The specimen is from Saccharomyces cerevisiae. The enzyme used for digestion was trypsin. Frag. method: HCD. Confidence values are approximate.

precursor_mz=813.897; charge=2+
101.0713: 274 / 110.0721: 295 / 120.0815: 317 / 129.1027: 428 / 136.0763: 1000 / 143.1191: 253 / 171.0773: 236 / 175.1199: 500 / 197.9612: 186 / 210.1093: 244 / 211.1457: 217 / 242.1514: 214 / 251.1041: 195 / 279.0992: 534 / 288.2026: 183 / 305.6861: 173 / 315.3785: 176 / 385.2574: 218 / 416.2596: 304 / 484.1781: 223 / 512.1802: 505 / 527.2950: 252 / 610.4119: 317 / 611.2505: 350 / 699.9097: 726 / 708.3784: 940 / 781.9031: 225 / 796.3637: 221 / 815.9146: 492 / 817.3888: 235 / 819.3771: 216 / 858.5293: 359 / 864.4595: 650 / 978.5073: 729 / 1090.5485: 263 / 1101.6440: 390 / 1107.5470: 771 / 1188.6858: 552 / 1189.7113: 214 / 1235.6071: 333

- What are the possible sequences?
  YDLQENGVYELQR
Assignment confidence: near certain

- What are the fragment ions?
  136.0763: immonium Y
708.3784: y5+
1107.5470: y9+
978.5073: y8+
864.4595: y7+
279.0992: b2+
175.1199: y1+
1235.6071: y10+
416.2596: y3+
101.0713: immonium Q
527.2950: y4-H2O+
242.1514: int. LQ
251.1041: a2+

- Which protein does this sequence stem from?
  Proline dehydrogenase, mitochondrial (PUT1, P09368), residues 261 to 273.

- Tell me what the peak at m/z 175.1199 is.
  The annotation at m/z 175.1199 is y1+, which stands for the last residue (R), charge 1+.

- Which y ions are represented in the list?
  y1, y3, y5, y7, y8, y9 and y10.

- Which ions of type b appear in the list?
  b2.